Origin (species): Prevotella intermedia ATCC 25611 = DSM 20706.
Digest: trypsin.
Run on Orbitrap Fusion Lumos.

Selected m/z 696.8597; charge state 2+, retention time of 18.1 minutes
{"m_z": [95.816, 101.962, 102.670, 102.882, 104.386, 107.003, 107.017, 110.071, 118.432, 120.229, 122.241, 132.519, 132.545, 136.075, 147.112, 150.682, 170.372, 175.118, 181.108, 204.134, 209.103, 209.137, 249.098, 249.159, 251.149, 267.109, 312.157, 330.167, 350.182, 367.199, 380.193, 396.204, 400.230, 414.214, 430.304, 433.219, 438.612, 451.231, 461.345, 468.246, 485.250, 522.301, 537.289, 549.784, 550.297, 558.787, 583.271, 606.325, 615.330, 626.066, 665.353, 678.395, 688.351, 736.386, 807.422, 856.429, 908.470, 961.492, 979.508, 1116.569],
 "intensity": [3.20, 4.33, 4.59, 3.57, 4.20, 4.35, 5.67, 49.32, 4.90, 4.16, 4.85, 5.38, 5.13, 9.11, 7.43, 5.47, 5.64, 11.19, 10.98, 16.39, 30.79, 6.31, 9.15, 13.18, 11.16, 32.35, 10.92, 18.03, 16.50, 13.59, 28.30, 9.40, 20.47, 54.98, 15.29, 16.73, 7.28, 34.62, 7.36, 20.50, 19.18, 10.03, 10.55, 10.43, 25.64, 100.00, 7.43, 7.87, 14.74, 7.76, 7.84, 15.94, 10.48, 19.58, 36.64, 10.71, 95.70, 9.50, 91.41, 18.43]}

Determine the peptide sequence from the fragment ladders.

The neutral mass is 1391.705 Da for the 2+ precursor at m/z 696.8597.

Stepping through the y ions from the C-terminus, beginning from water plus a proton (19.018):
y1 175.118: +156.100 = R
y3 400.230: +225.112 = perhaps P + Q (order unknown)
y4 537.289: +137.059 = H
y5 665.353: +128.064 = Q
y6 736.386: +71.033 = A
y7 807.422: +71.036 = A
y8 908.470: +101.048 = T
y9 979.508: +71.038 = A
y10 1116.569: +137.061 = H
Between the last y ion and the whole peptide (MH+): 276.14 = perhaps L/I + Y (order unknown)

b series, N-terminal residue first, counted from a proton (1.007):
b 414.214: +413.207 = a stretch that the mass alone does not identify
b 485.250: +71.036 = A
b 856.429: +371.179 = a stretch that the mass alone does not identify

Result: [276.14]HATAAQH[225.112]R, incomplete where a mass is shown.

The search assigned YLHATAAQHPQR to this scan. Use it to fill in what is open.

- YL: calculated 276.147, observed 276.14
- PQ: calculated 225.111, observed 225.112
Its calculated mass is 1391.706 Da, and the precursor gives 1391.705.

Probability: 99%
Peak identities:
110.071: immonium H
136.075: immonium Y
175.118: y1
181.108: internal HA-CO
209.103: internal HA
249.159: a2
251.149: internal LH
396.204: b3-H2O
400.230: y3
414.214: b3
485.250: b4
537.289: y4
549.784: y10-H2O++
558.787: y10++
606.325: y11-H2O++
615.330: y11++
665.353: y5
688.351: precursor-NH3++
736.386: y6
807.422: y7
856.429: b8
908.470: y8
961.492: y9-H2O
979.508: y9
1116.569: y10